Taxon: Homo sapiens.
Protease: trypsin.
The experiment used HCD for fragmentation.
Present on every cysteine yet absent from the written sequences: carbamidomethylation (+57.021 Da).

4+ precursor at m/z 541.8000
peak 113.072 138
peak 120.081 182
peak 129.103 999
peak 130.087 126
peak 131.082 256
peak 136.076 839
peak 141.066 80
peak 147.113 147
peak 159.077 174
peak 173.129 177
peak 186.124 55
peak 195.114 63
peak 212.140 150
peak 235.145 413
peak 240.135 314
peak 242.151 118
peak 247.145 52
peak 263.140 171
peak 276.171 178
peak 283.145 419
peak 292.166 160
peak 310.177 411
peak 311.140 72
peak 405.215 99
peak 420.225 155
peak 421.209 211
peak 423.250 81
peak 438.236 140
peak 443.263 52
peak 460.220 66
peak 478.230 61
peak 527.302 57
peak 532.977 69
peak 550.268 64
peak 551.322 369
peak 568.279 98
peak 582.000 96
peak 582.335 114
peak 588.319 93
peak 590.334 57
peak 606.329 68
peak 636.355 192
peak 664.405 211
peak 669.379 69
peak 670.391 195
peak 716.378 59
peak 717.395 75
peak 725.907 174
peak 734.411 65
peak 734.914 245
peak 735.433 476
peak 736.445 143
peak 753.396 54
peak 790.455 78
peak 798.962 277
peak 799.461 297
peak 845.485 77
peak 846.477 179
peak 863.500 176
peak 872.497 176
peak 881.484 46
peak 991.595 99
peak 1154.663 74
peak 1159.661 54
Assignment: GTVYFKEGKYKQALLQYK (0.99)
Modifications: none; Monoisotopic mass: 2163.1728 Da; Mass error: -0.9 ppm; Cleavages seen: 14 of 17; Protein's organism: Homo sapiens
Identified fragments: 147.113 y1+; 310.177 y2+; 438.236 y3+; 551.322 y4+; 664.405 y5+; 863.500 y7+; 991.595 y8+; 1154.663 y9+; 670.391 y11++; 734.914 y12++; 798.962 y13++; 532.977 y13+++; 872.497 y14++; 582.000 y14+++; 636.355 y15+++; 669.379 y16+++; 159.077 b2+; 421.209 b4+; 568.279 b5+; 129.103 y1-H2O+; 130.087 y1-NH3+; 292.166 y2-H2O+; 420.225 y3-H2O+; 846.477 y7-NH3+; 725.907 y12-H2O++; 790.455 y13-NH3++; 141.066 b2-H2O+; 240.135 b3-H2O+; 550.268 b5-H2O+; 131.082 a2+; 186.124 internal-GK; 235.145 internal-VY-CO; 242.151 internal-LQ; 263.140 internal-VY; 276.171 internal-FK; 283.145 internal-YF-CO; 311.140 internal-YF; 405.215 internal-FKE; 443.263 internal-KEGK; 478.230 internal-EGKY; 120.081 imm(F); 136.076 imm(Y); 582.335 y14+++ isotope; 799.461 y13++ isotope